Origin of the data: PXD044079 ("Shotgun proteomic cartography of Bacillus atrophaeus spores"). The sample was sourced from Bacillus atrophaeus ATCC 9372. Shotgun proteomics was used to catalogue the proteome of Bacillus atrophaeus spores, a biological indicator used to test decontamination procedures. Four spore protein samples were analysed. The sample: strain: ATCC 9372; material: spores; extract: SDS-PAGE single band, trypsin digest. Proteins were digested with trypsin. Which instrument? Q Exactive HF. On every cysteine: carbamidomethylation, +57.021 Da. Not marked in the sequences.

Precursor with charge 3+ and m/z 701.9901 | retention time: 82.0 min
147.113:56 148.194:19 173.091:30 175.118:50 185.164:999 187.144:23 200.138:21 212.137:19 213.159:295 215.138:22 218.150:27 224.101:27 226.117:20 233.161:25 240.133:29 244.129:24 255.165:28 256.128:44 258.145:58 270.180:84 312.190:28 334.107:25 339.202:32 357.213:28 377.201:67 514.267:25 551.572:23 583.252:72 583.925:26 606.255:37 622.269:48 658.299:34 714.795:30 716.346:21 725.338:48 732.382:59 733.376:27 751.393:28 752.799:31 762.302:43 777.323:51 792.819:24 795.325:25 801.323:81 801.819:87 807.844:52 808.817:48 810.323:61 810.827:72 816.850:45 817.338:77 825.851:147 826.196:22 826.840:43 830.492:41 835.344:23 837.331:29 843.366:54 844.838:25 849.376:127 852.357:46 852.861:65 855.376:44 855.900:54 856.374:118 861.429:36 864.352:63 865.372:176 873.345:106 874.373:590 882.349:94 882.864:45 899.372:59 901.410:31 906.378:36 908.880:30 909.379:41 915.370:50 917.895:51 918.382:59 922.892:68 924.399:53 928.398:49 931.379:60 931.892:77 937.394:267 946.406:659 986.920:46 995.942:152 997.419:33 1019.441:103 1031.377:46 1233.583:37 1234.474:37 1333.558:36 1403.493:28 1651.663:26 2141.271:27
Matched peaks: 147.113 -> y1, 185.164 -> a2, 187.144 -> int LT-28, 213.159 -> b2, 215.138 -> int LT, 226.117 -> int VGS-18, 244.129 -> int VGS, 258.145 -> y2-18, 270.180 -> b3, 339.202 -> b4-18, 357.213 -> b4, 377.201 -> y3, 514.267 -> int PPGYV, 732.382 -> y7, 777.323 -> y14(2+), 816.850 -> y15-18(2+), 817.338 -> y15-17(2+), 825.851 -> y15(2+), 861.429 -> y8, 865.372 -> y16-18(2+), 874.373 -> y16(2+), 908.880 -> y17-18(2+), 909.379 -> y17-17(2+), 917.895 -> y17(2+), 937.394 -> y18-18(2+), 946.406 -> y18(2+), 986.920 -> y19-18(2+), 995.942 -> y19(2+), 1234.474 -> y11, 1333.558 -> y12
Likeliest peptide: LVGSPPGYVGYDEGGQLTEK and a calcium ion in place of two protons (+37.947 Da), position not fixed by the fragments
Chance of being right: 90%
Source protein: ClpC (BATR1942_19040, A0ABN3ZFB9)
Protein positions: 586-605
Taxon: Bacillus atrophaeus
Observed mass: 2102.948 Da